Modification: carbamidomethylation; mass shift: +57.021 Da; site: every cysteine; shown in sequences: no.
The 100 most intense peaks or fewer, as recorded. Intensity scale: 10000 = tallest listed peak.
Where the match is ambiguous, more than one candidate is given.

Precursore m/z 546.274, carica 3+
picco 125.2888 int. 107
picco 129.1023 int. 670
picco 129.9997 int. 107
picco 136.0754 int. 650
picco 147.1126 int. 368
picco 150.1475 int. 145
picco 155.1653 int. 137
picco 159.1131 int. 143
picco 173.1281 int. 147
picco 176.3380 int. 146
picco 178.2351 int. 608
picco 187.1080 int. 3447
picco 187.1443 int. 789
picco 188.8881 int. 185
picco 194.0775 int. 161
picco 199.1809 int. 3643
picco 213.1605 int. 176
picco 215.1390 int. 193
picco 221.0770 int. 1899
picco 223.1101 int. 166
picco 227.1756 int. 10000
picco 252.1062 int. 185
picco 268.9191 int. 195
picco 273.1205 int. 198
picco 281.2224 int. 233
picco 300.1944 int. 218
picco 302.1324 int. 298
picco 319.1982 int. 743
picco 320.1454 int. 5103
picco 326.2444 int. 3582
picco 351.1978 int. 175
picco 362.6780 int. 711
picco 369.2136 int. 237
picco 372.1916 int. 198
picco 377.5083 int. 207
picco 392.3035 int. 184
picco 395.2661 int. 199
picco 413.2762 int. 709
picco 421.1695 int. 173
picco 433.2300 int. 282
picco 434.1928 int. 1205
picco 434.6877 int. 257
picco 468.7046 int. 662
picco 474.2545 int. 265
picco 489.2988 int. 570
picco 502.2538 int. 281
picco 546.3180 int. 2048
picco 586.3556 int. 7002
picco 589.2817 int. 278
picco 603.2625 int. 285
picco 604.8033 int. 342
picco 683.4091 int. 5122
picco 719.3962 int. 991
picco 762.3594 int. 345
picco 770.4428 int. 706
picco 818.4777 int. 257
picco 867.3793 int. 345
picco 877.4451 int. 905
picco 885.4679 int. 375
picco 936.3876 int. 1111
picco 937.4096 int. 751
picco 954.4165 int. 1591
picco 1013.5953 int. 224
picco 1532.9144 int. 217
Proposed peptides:
* LNHHSYDSPPGLTAK (50%)
* INHHSYDSPPGLTAK (50%)
The I/L forms fit the peaks equally well.
Fragment matches, taking the likeliest candidate:
mz,ion
129.10,y1-H2O
136.08,immonium Y
147.11,y1
319.20,y3
369.21,internal PGLT
434.19,b7(2+)
468.70,b8-H2O(2+)
474.25,a4
489.30,y5
502.25,b4
586.36,y6
589.28,b5
603.26,b11(2+)
683.41,y7
762.36,y14(2+)
770.44,y8
867.38,b7
885.47,y9
936.39,b8-H2O
954.42,b8

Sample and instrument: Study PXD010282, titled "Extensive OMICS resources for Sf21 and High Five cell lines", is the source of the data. Species in the dataset: Spodoptera frugiperda and Trichoplusia ni. The sample was digested using trypsin. Processing: isotope clusters collapsed and converted to charge 1; other peaks left as measured.